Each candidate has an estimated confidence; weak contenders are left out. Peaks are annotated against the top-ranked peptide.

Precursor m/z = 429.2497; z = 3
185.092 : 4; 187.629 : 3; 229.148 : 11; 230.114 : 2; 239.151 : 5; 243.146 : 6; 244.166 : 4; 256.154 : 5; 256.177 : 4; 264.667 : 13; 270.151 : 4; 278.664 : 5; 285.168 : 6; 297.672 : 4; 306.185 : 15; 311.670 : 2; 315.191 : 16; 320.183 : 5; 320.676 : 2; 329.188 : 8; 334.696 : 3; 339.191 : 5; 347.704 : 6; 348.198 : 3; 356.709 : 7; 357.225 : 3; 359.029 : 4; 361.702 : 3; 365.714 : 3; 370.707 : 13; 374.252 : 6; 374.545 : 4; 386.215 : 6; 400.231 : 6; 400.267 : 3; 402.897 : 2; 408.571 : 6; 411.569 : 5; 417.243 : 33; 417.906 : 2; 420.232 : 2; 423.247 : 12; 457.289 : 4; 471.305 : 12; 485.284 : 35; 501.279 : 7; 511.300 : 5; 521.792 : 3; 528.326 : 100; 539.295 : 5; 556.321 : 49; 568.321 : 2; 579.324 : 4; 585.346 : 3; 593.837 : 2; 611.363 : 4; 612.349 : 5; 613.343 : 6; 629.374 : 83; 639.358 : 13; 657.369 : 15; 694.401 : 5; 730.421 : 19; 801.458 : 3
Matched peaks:
244.166 → y2
400.267 → y3
471.305 → y4
528.326 → y5
264.667 → y5++
629.374 → y6
315.191 → y6++
730.421 → y7
365.714 → y7++
801.458 → y8
593.837 → y11++
256.177 → b2
357.225 → b3
485.284 → b4
243.146 → b4++
556.321 → b5
278.664 → b5++
657.369 → b6
329.188 → b6++
521.792 → b10++
511.300 → y5-NH3
256.154 → y5-NH3++
611.363 → y6-H2O
612.349 → y6-NH3
306.185 → y6-H2O++
356.709 → y7-H2O++
239.151 → b2-NH3
539.295 → b5-NH3
270.151 → b5-NH3++
639.358 → b6-H2O
320.183 → b6-H2O++
320.676 → b6-NH3++
370.707 → b7-H2O++
457.289 → a4
423.247 → prec-H2O+++
230.114 → internal TQ
285.168 → internal GAR
386.215 → internal RTQ
Peptide: VRTQATTGARPK 99%
Formula: C53H96N20O17 | Precursor error: +0.8 ppm | Share of listed intensity explained: 78% | Protein: G-protein coupled receptor-associated sorting protein 2 (GPRASP2, Q96D09) | Residues: 40-51 | Taxon: Homo sapiens

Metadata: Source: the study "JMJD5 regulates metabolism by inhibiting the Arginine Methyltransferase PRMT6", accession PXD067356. Organisms in this study: Homo sapiens and Mus musculus. Digestion of the proteins employed trypsin. Acquired on Orbitrap Fusion Lumos with HCD.